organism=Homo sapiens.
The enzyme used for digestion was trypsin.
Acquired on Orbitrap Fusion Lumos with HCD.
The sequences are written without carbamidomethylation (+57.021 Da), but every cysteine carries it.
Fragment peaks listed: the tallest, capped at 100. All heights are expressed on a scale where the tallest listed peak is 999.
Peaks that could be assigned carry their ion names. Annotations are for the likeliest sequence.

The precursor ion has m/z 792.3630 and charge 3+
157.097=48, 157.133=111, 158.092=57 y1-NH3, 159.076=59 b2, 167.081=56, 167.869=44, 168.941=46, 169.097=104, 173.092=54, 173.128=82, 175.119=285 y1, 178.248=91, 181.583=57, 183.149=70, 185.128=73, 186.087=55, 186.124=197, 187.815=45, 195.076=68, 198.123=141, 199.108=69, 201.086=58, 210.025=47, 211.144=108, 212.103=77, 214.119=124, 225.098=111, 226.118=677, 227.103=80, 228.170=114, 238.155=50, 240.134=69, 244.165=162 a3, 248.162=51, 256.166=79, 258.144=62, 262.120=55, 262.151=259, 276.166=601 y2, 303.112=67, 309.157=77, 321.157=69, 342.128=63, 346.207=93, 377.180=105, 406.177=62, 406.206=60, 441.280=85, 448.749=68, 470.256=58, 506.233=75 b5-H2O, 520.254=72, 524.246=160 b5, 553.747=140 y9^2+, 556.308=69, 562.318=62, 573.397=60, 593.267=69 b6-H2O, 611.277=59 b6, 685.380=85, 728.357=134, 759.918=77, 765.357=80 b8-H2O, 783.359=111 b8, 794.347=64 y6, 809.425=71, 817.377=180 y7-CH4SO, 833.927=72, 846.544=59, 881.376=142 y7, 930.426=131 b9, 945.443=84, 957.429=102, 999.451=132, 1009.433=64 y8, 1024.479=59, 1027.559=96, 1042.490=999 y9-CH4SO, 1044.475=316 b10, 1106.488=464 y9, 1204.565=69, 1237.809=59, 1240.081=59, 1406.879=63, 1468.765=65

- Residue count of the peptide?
  Number of residues: 21.

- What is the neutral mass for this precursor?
  2374.067 Da, where the mass equals 3 times (m/z − 1.00728).

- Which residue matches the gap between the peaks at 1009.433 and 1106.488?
  The residue mass of proline (P) is 97.053, which matches the gap of 97.055.

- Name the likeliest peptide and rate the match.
  ASLN(deam)HSTAFNPQPQSQM(ox)QDTR
Conf.: fairly high, 95%

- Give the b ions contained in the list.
  b2, b5, b6, b8, b9 and b10.

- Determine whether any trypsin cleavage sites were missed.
  No missed sites.